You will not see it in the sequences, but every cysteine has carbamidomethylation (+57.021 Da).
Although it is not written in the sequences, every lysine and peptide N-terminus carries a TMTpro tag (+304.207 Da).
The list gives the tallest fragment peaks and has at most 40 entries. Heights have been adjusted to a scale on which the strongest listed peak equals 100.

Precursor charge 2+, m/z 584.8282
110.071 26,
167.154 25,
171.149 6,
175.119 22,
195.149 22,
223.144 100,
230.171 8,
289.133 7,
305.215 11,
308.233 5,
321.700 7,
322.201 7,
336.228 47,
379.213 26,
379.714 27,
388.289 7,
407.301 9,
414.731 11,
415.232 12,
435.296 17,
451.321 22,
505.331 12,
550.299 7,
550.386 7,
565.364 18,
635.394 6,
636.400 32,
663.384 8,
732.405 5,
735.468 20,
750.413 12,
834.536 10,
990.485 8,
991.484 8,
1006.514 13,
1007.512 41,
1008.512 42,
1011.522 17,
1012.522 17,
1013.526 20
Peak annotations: 175.119 (y1); 289.133 (y2-NH3); 305.215 (intact tag); 550.299 (b3); 663.384 (b4); 732.405 (b5-H2O); 750.413 (b5)
Likeliest peptide: GMGLSLMR (0.90)
PTMs: only the fixed ones | Precursor error: -0.9 ppm | Backbone bonds with an ion: 4 of 7 | Organism: Homo sapiens | Residues whose order the peaks leave open: G1-G3, L6-M7

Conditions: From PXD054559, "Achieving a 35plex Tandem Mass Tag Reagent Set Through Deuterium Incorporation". The material is from Homo sapiens. Digest: trypsin. Acquired with HCD fragmentation.